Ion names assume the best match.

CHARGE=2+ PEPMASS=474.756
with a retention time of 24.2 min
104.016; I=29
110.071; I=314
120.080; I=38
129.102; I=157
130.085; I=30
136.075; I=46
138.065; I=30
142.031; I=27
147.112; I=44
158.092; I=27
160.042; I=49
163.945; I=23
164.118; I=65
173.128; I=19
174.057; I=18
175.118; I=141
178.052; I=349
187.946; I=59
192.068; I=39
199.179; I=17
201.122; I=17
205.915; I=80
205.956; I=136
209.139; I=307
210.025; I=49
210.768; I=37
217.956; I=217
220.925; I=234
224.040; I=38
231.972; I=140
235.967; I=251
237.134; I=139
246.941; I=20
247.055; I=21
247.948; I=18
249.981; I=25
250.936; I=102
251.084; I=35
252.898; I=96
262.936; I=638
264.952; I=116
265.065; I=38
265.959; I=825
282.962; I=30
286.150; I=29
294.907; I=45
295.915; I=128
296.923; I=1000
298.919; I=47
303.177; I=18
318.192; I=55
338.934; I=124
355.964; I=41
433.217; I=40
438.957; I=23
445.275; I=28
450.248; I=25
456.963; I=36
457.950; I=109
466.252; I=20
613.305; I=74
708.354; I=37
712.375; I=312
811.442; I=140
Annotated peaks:
110.071 imm(H)
120.080 imm(F)
136.075 imm(Y)
158.092 y1-NH3
175.118 y1
209.139 a2
237.134 b2
286.150 y3-NH3
303.177 y3
318.192 b3-H2O
433.217 y4-NH3
450.248 y4
613.305 y5
712.375 y6
811.442 y7
Assignment: HVVYFGAR
Estimated confidence: almost certain, 99%
Other possibilities: none found
Modifications: none
Cleavages seen: 6 of 7
Measured neutral mass: 947.497 Da
Order not fixed by the main ion series: G6-A7

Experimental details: Proteolytic enzyme: trypsin. The data come from Q Exactive HF.